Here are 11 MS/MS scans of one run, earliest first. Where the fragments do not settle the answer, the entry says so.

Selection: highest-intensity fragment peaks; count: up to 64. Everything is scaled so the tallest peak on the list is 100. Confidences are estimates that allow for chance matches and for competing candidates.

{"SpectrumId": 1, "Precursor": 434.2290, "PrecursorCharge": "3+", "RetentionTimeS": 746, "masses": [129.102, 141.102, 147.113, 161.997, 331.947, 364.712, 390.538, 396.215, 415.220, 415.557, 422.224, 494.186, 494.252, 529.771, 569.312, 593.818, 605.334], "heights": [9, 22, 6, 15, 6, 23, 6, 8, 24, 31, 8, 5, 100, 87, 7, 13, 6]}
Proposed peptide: K(gg)AGSDAAASRPR
Confidence in the match: 0.90
Chemical formula: C51H89N21O19
Matched intensity: 60%
Protein match: Large ribosomal subunit protein eL6 (Rpl6, P47911)
Protein positions: 18-29
Fragment annotation: 364.712 -> y7^2, 422.224 -> y8^2, 494.252 -> y10^2, 529.771 -> y11^2, 569.312 -> y5-NH3

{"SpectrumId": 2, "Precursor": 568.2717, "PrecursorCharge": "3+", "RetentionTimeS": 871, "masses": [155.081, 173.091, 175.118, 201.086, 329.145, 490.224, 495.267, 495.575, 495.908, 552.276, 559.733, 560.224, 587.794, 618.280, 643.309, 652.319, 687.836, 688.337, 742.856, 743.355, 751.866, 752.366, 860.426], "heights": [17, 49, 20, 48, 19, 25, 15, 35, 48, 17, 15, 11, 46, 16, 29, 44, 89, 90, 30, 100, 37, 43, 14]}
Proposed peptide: AEQAEADKK(gg)QAEDR
Confidence in the match: 0.85
Runners-up: AEQAEADK(gg)KQAEDR - 0.15
Too few site-determining ions to place the modification firmly.
Chemical formula: C67H111N23O29
Matched intensity: 84%
Protein match: Tropomyosin beta chain (Tpm2, P58774)
Protein positions: 22-35
Fragment annotation (first sequence): 173.091 -> a2, 175.118 -> y1, 201.086 -> b2, 329.145 -> b3, 490.224 -> y4, 552.276 -> y8^2, 587.794 -> y9^2, 618.280 -> y5, 643.309 -> y10-H2O^2, 652.319 -> y10^2, 687.836 -> y11^2, 688.337 -> y11^2 M+1, 742.856 -> y12-H2O^2, 743.355 -> y12-NH3^2, 751.866 -> y12^2, 752.366 -> y12^2 M+1, 860.426 -> y6

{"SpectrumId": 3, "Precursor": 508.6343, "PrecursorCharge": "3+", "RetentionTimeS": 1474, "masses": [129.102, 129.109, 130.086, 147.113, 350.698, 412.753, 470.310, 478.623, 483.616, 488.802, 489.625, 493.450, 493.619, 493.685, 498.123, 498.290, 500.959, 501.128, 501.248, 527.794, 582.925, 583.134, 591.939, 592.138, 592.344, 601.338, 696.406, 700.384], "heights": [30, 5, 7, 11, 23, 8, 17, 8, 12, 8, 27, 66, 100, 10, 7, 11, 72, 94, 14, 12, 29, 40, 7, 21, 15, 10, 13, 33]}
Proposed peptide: K(gg)KVPEKPEVVEK
Confidence in the match: 0.75
Runners-up: KK(gg)VPEKPEVVEK - 0.15
Too few site-determining ions to place the modification firmly.
Protein match: Titin (Ttn, A2ASS6)
Protein positions: 12697-12708
Fragment annotation (first sequence): 129.102 -> y1-H2O, 130.086 -> y1-NH3, 147.113 -> y1, 350.698 -> y6^2, 412.753 -> b6^2, 470.310 -> b3, 527.794 -> y9^2, 696.406 -> b5, 700.384 -> y6

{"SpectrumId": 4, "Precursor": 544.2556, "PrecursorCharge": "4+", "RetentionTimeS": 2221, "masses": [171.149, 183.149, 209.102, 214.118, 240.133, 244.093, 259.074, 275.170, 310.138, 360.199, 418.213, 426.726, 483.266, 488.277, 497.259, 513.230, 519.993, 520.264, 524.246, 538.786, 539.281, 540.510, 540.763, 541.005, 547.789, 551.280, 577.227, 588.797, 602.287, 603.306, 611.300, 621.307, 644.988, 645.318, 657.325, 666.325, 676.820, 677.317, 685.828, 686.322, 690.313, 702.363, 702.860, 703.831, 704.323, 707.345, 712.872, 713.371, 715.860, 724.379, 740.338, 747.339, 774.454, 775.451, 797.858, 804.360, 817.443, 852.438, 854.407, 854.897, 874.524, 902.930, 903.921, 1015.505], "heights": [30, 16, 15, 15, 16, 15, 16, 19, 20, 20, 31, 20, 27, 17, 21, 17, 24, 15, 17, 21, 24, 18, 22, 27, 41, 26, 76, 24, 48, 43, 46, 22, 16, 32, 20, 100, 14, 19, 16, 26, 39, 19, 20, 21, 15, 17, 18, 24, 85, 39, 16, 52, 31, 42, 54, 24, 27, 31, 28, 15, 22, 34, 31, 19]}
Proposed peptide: KM(ox)EGDLNEM(ox)EIQLNHANR
Confidence in the match: 0.99
Chemical formula: C87H144N28O33S2
Matched intensity: 31%
Fragment annotation: 360.199 -> y3, 418.213 -> y7-NH3^2, 426.726 -> y7^2, 483.266 -> y8^2, 497.259 -> y4, 513.230 -> b5-CH4SO, 538.786 -> y9-H2O^2, 539.281 -> y9-NH3^2, 547.789 -> y9^2, 577.227 -> b5, 611.300 -> y5, 621.307 -> y10^2, 676.820 -> y11-H2O^2, 677.317 -> y11-NH3^2, 685.828 -> y11^2, 690.313 -> b6, 724.379 -> y6, 804.360 -> b7, 852.438 -> y7

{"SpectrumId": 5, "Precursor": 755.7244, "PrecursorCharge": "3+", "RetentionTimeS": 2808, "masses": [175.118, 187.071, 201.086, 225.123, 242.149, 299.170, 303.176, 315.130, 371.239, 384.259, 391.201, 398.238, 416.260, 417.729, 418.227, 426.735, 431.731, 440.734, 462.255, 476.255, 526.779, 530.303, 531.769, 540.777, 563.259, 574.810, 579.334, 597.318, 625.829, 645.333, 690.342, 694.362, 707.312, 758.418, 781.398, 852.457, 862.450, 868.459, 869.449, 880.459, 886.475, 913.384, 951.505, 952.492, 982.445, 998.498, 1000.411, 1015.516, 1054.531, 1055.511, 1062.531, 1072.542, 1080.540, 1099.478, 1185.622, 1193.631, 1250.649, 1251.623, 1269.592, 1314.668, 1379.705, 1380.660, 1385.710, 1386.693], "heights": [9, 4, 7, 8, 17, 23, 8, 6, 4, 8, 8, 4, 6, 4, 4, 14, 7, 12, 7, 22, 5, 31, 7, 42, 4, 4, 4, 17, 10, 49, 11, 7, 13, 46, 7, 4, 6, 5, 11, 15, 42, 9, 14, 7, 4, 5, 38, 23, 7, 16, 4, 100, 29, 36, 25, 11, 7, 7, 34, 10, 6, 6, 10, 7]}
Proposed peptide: KK(gg)HADSVAELGEQIDNLQR
Confidence in the match: 0.90
Runners-up: K(gg)KHADSVAELGEQIDNLQR - 0.05
Too few site-determining ions to place the modification firmly.
Chemical formula: C94H157N31O34
Matched intensity: 73%
Fragment annotation (first sequence): 175.118 -> y1, 187.071 -> int AD, 201.086 -> int AE, 242.149 -> int QI, 303.176 -> y2, 315.130 -> int GEQ, 371.239 -> b2, 391.201 -> b6^2, 416.260 -> y3, 431.731 -> b7-H2O^2, 440.734 -> b7^2, 476.255 -> b8^2, 530.303 -> y4, 531.769 -> b9-H2O^2, 540.777 -> b9^2, 579.334 -> b4, 597.318 -> b10^2, 625.829 -> b11^2, 645.333 -> y5, 690.342 -> b12^2, 694.362 -> b5, 758.418 -> y6, 781.398 -> b6, 862.450 -> b7-H2O, 868.459 -> y7-H2O, 869.449 -> y7-NH3, 880.459 -> b7, 886.475 -> y7, 951.505 -> b8, 998.498 -> y8-NH3, 1015.516 -> y8, 1054.531 -> y9-H2O, 1055.511 -> y9-NH3, 1062.531 -> b9-H2O, 1072.542 -> y9, 1080.540 -> b9, 1185.622 -> y10, 1193.631 -> b10, 1250.649 -> b11, 1314.668 -> y11, 1379.705 -> b12, 1385.710 -> y12

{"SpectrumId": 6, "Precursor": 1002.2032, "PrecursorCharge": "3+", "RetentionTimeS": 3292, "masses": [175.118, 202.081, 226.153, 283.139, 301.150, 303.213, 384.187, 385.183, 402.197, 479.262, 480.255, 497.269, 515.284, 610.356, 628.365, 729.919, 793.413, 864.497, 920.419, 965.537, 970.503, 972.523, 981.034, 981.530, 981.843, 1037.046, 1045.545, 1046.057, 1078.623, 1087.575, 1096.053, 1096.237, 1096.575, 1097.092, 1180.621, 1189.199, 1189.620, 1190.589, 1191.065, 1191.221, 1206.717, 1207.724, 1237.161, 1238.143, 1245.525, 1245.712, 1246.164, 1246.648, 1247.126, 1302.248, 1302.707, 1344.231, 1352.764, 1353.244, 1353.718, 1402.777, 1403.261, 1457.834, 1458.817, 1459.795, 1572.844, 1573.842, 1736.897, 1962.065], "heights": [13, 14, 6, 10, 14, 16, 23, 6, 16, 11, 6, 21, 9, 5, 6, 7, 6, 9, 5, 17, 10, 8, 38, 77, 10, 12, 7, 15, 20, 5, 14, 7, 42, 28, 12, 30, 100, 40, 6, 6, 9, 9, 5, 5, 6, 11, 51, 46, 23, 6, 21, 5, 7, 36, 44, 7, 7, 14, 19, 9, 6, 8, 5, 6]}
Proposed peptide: NSVTLIWTEPKYDGGHKLTGYIVEKR
Confidence in the match: 0.99
Chemical formula: C137H214N36O40
Matched intensity: 36%
Protein match: Titin (Ttn, A2ASS6)
Protein positions: 22077-22102
Fragment annotation: 175.118 -> y1, 202.081 -> b2, 283.139 -> b3-H2O, 301.150 -> b3, 303.213 -> y2, 384.187 -> b4-H2O, 402.197 -> b4, 497.269 -> b5-H2O, 515.284 -> b5, 610.356 -> b6-H2O, 628.365 -> b6, 864.497 -> y7, 965.537 -> y8, 972.523 -> y17-NH3^2, 981.034 -> y17^2, 981.530 -> y17^2 M+1, 1037.046 -> y18-NH3^2, 1045.545 -> y18^2, 1078.623 -> y9, 1087.575 -> y19-NH3^2, 1206.717 -> y10, 1207.724 -> y10 M+1, 1457.834 -> y13, 1572.844 -> y14, 1573.842 -> y14 M+1

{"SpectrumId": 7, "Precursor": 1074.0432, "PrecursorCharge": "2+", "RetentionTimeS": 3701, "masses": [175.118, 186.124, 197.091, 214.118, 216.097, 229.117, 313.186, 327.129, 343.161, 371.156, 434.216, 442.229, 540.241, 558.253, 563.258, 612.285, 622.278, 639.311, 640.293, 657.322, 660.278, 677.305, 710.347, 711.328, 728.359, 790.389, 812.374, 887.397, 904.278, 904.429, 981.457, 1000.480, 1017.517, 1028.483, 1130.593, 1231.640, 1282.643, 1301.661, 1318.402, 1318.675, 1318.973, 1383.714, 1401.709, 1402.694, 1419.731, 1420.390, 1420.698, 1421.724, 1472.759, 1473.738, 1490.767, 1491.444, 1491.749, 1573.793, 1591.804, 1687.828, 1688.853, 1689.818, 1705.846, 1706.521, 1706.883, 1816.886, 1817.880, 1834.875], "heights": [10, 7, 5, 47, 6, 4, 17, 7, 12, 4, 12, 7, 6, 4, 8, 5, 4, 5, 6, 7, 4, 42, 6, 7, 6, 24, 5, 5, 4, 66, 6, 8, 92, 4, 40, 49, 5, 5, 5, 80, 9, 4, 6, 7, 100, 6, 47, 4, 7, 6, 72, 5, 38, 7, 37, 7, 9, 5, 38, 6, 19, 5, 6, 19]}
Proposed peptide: VNVENTATSTILNINEC(cam)VR
Confidence in the match: 0.99
Chemical formula: C88H151N27O33S
Matched intensity: 82%
Protein match: Titin (Ttn, A2ASS6)
Protein positions: 22901-22919
Fragment annotation: 175.118 -> y1, 186.124 -> a2, 197.091 -> b2-NH3, 214.118 -> b2, 216.097 -> int NT, 229.117 -> int VE, 313.186 -> b3, 343.161 -> int NVE, 434.216 -> y3, 442.229 -> b4, 563.258 -> y4, 639.311 -> b6-H2O, 640.293 -> b6-NH3, 657.322 -> b6, 660.278 -> y5-NH3, 677.305 -> y5, 710.347 -> b7-H2O, 711.328 -> b7-NH3, 728.359 -> b7, 790.389 -> y6, 812.374 -> b8-NH3, 887.397 -> y7-NH3, 904.429 -> y7, 1000.480 -> y8-NH3, 1017.517 -> y8, 1130.593 -> y9, 1231.640 -> y10, 1301.661 -> y11-NH3, 1318.675 -> y11, 1401.709 -> y12-H2O, 1402.694 -> y12-NH3, 1419.731 -> y12, 1472.759 -> y13-H2O, 1473.738 -> y13-NH3, 1490.767 -> y13, 1573.793 -> y14-H2O, 1591.804 -> y14, 1687.828 -> y15-H2O, 1705.846 -> y15, 1816.886 -> y16-H2O, 1817.880 -> y16-NH3, 1834.875 -> y16

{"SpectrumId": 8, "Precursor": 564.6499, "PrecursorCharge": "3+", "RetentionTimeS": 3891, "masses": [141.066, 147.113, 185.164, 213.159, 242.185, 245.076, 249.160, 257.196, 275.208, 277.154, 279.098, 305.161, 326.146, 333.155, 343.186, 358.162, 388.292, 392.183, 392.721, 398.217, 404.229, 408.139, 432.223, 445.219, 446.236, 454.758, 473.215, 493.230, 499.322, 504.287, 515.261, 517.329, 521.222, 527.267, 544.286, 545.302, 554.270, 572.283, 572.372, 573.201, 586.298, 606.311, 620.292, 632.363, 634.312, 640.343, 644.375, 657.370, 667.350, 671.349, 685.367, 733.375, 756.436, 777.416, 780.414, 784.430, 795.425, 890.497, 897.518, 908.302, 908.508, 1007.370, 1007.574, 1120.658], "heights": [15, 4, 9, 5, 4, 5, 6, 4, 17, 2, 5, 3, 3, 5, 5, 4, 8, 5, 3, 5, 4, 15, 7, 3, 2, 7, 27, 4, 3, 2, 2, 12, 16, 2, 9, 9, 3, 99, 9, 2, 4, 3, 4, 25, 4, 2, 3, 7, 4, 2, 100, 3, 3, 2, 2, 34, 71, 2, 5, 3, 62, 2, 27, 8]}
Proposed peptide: ELTEVIDLSRFK(gg)K
Confidence in the match: 0.35
Fragment annotation: 147.113 -> y1, 473.215 -> b4, 504.287 -> y7^2, 572.283 -> b5, 685.367 -> b6, 1007.574 -> y7, 1120.658 -> y8

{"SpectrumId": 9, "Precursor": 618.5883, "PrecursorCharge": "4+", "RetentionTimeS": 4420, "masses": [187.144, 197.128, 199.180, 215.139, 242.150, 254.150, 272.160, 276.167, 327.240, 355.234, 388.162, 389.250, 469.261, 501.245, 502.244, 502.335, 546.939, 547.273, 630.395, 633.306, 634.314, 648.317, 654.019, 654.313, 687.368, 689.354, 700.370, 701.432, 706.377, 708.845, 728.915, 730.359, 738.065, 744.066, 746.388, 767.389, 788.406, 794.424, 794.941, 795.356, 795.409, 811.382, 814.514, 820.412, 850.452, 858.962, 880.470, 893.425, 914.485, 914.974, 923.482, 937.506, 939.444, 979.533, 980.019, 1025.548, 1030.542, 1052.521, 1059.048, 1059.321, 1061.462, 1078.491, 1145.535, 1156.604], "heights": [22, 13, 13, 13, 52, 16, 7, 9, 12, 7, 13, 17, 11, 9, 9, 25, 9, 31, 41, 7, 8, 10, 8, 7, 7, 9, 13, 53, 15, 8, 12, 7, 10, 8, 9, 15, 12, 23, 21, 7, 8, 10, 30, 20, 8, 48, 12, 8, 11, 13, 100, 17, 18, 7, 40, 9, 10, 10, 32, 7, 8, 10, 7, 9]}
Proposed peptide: AGLLGTLEEMRDEK(gg)LAQLITR
Confidence in the match: 0.99
Chemical formula: C105H183N31O35S
Matched intensity: 58%
Protein match: Myosin-4 (Myh4, Q5SX39)
Protein positions: 771-791
Fragment annotation: 187.144 -> int TL-CO, 197.128 -> int TL-H2O, 215.139 -> int TL, 242.150 -> b3, 254.150 -> int LGT-H2O, 272.160 -> int LGT, 276.167 -> y2, 327.240 -> a4, 355.234 -> b4, 389.250 -> y3, 502.335 -> y4, 630.395 -> y5, 687.368 -> y16^3, 701.432 -> y6, 706.377 -> y17^3, 728.915 -> y11^2, 744.066 -> y18^3, 814.514 -> y7, 820.412 -> b14-H2O^2, 858.962 -> y13^2, 923.482 -> y14^2, 980.019 -> y15^2, 1030.542 -> y16^2, 1059.048 -> y17^2

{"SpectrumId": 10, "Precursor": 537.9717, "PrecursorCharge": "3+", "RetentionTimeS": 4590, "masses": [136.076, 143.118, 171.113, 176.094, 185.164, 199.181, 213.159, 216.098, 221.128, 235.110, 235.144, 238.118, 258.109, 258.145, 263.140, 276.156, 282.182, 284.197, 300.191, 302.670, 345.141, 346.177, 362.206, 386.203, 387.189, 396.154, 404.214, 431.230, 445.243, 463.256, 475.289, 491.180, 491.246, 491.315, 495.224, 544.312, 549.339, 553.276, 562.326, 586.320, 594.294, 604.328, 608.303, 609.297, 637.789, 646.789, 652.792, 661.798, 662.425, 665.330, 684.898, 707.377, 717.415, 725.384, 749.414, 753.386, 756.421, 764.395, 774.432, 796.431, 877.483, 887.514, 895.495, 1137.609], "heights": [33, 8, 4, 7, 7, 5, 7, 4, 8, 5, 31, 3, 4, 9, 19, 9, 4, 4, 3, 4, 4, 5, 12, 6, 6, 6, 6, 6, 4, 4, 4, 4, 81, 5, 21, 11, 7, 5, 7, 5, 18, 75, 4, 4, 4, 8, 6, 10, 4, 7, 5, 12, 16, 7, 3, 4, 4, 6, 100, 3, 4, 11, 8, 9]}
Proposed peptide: YVVLSYLGLLSQEK
Confidence in the match: 0.99
Chemical formula: C76H122N16O22
Matched intensity: 75%
Protein match: Bcl-2-like protein 13 (Bcl2l13, P59017)
Protein positions: 17-30
Fragment annotation: 136.076 -> imm. Y, 143.118 -> int LG-CO, 171.113 -> int LG, 185.164 -> int VL-CO, 213.159 -> int VL, 216.098 -> int SQ, 235.144 -> a2, 258.109 -> int QE, 258.145 -> y2-H2O, 263.140 -> b2, 276.156 -> y2, 282.182 -> int VLS-H2O, 284.197 -> int LGL, 300.191 -> int VLS, 302.670 -> y5^2, 345.141 -> int SQE, 362.206 -> b3, 386.203 -> y3-H2O, 387.189 -> y3-NH3, 404.214 -> y3, 463.256 -> int VLSY, 475.289 -> b4, 491.246 -> y4, 544.312 -> b5-H2O, 562.326 -> b5, 586.320 -> y5-H2O, 604.328 -> y5, 707.377 -> b6-H2O, 717.415 -> y6, 725.384 -> b6, 756.421 -> y7-H2O, 774.432 -> y7, 877.483 -> b8-H2O, 887.514 -> y8, 895.495 -> b8, 1137.609 -> y10

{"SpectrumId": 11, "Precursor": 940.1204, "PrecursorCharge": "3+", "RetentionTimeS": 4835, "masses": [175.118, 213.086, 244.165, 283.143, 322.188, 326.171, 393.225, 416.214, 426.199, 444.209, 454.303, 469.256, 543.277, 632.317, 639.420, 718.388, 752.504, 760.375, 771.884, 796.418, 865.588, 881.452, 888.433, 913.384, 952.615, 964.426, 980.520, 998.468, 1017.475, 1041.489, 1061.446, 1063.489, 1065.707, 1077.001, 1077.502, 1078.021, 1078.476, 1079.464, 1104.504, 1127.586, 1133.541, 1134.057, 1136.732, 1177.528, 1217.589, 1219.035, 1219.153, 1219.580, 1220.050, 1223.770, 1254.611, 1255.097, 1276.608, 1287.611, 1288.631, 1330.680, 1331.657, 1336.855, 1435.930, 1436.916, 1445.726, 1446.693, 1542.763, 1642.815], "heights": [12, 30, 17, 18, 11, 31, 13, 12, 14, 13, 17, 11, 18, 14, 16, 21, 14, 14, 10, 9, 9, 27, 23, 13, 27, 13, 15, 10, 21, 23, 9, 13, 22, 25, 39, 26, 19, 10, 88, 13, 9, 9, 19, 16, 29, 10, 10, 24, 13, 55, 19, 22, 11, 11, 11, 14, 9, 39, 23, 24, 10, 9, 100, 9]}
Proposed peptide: VNPNC(cam)GSTTFVVPDLISEQQYFFR
Confidence in the match: 0.99
Chemical formula: C127H188N32O39S
Matched intensity: 38%
Protein match: Titin (Ttn, A2ASS6)
Protein positions: 17750-17773
Fragment annotation: 175.118 -> y1, 322.188 -> y2, 326.171 -> int PDL, 469.256 -> y3, 632.317 -> y4, 760.375 -> y5, 771.884 -> y12^2, 888.433 -> y6, 913.384 -> b9-H2O, 1017.475 -> y7, 1061.446 -> b10-NH3, 1078.476 -> b10, 1104.504 -> y8, 1177.528 -> b11, 1217.589 -> y9, 1254.611 -> y21^2, 1276.608 -> b12, 1330.680 -> y10, 1445.726 -> y11, 1542.763 -> y12
Likely co-fragmented peptide: AGDSIVLSAISILGKPLPK, 2+, precursor 940.07. Ions: 244.165 -> y2, 444.209 -> b5, 454.303 -> y4, 543.277 -> b6, 639.420 -> y6, 752.504 -> y7, 865.588 -> y8, 952.615 -> y9, 1065.707 -> y10, 1223.770 -> y12, 1336.855 -> y13, 1435.930 -> y14

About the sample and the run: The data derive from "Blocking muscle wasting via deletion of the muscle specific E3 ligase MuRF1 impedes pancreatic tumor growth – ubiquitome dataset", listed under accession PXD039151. The sample material stems from Mus musculus. Experimental condition: material: tibialis anterior muscle (pooled); extract: diGly (K-ε-GG) ubiquitin remnant peptide enrichment. The enzyme used for digestion was trypsin. Fragmentation was carried out by HCD, with Orbitrap Fusion Lumos as the instrument.